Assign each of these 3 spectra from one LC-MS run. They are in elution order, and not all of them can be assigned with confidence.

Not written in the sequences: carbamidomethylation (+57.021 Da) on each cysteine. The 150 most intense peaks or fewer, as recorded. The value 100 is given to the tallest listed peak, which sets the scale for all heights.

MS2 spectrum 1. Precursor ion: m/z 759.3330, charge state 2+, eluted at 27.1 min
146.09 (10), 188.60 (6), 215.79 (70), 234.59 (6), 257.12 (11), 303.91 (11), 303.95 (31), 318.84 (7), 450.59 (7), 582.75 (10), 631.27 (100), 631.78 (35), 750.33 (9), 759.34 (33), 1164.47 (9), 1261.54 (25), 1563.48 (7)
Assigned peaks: 1164.47 (y11); 582.75 (y11++); 1261.54 (y12 +P); 631.27 (y12++); 257.12 (b2 +QQ); 750.33 (prec-H2O++); 759.34 (prec++); 631.78 (y12++ isotope)
Top candidate: QQPPSSACAACGQR - 60%

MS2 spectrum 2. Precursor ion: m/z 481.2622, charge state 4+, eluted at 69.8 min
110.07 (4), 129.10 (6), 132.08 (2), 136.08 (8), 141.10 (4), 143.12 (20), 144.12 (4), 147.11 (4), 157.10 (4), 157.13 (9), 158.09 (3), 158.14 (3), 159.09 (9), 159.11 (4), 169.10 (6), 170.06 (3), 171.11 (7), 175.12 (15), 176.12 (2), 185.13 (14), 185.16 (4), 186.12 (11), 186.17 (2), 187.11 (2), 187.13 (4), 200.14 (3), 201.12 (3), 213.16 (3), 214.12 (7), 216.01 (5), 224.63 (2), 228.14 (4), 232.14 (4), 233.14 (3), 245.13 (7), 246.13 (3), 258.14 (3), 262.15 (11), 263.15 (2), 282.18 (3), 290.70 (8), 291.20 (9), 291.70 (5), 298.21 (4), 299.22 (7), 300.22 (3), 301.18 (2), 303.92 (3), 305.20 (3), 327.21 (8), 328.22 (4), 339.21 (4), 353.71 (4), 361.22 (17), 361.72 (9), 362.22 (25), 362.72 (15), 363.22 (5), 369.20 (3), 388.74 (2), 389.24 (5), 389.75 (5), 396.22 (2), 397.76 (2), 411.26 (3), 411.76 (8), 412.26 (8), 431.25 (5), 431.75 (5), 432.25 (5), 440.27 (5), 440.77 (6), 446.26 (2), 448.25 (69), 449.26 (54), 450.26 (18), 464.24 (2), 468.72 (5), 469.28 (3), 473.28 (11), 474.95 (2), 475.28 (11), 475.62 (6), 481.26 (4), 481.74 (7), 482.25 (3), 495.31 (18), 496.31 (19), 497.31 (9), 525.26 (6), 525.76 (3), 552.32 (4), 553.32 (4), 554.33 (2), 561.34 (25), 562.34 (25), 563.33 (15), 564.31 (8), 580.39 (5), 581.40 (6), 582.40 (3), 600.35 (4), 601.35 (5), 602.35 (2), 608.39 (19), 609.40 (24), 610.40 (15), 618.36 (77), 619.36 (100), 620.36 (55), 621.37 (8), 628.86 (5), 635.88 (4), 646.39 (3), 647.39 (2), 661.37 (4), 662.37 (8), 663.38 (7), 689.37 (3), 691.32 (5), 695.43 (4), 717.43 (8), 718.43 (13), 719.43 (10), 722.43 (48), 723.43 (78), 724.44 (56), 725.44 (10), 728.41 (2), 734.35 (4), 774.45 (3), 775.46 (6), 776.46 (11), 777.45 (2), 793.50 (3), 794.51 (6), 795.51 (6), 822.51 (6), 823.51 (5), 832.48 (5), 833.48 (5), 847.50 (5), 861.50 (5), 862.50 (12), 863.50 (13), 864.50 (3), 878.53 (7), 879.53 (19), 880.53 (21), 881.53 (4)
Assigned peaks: 175.12 (y1 +R); 369.20 (y3 +GH); 468.72 (y8++); 525.26 (y9++ +I); 158.09 (y1-NH3); 339.21 (b3-NH3); 481.26 (prec++++); 110.07 (immonium H); 136.08 (immonium Y); 176.12 (y1 isotope); 525.76 (y9++ isotope)
Top candidate: LKNLGAYIIDSDHLGHR - 90%
Modifications: none; Calculated monoisotopic mass: 1921.0170 Da

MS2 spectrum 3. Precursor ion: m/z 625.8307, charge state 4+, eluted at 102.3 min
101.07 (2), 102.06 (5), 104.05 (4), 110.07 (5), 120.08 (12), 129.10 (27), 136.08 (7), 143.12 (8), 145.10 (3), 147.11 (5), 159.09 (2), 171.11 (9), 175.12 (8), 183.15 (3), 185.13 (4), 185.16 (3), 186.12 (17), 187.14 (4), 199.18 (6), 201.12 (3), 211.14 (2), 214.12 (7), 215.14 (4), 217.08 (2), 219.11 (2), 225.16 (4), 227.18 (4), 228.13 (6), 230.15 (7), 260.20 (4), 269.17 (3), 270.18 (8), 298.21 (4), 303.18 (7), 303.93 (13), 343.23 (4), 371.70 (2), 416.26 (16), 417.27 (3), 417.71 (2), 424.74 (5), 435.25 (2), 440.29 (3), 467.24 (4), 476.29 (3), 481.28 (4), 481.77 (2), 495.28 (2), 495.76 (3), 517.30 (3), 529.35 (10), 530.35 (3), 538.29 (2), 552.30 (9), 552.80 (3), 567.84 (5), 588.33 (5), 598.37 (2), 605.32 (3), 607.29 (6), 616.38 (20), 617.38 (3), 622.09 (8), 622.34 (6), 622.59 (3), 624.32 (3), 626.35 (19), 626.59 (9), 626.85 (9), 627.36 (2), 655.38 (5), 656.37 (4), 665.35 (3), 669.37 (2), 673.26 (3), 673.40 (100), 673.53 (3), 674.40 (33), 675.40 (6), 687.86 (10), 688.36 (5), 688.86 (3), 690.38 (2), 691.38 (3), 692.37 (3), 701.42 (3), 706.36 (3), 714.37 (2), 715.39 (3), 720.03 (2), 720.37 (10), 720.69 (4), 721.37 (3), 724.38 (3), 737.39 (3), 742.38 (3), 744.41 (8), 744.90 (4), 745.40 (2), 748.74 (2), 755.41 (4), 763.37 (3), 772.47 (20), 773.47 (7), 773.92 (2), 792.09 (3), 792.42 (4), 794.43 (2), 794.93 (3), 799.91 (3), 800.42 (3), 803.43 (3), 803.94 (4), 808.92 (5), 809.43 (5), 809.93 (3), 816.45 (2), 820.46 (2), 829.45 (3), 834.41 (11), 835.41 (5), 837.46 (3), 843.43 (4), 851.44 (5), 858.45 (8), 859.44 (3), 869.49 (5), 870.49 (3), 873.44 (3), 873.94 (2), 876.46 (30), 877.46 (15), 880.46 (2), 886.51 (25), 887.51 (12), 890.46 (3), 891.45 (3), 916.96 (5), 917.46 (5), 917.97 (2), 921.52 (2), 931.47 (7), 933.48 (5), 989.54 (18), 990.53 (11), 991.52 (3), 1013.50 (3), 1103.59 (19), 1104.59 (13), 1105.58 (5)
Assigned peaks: 147.11 (y1 +K); 260.20 (y2 +I); 517.30 (y4 +QE); 588.33 (y5 +A); 701.42 (y6 +L); 816.45 (y7 +D); 931.47 (y8 +D); 687.86 (y12++); 744.41 (y13++ +L); 808.92 (y14++ +E); 873.44 (y15++ +E); 916.96 (y16++ +S); 720.03 (y19+++ +PPM); 230.15 (b2 +TK); 343.23 (b3 +L); 440.29 (b4 +P); 269.17 (b5++ +P); 755.41 (b7 +MS); 1013.50 (b9 +EE); 129.10 (y1-H2O); 799.91 (y14-H2O++); 737.39 (b7-H2O); 834.41 (b15-NH3++); 101.07 (immonium Q); 102.06 (immonium E); 104.05 (immonium M); 688.36 (y12++ isotope); 688.86 (y12++ 2nd isotope); 800.42 (y14-H2O++ isotope); 873.94 (y15++ isotope); 917.46 (y16++ isotope)
Top candidate: TKLPPMSEELSDKIDDLAQEIK - 99%
Modifications: none; Calculated monoisotopic mass: 2499.2778 Da
Another precursor seems to contribute: KMVEEIVKYEALLLTHETSIR, charge 4, m/z 626.35; its peaks: 175.12 (y1); 605.32 (y5); 742.38 (y6); 829.45 (b7); 843.43 (y7)

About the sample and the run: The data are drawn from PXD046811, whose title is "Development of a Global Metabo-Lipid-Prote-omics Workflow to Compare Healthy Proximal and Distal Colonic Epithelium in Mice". The biological material was derived from Mus musculus. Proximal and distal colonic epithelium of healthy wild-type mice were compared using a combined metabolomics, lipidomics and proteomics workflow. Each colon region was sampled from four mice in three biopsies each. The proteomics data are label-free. Recorded for this sample: genotype: wild type; health: healthy. The enzyme used for digestion was trypsin. MS/MS on Q Exactive HF-X, fragmentation by HCD.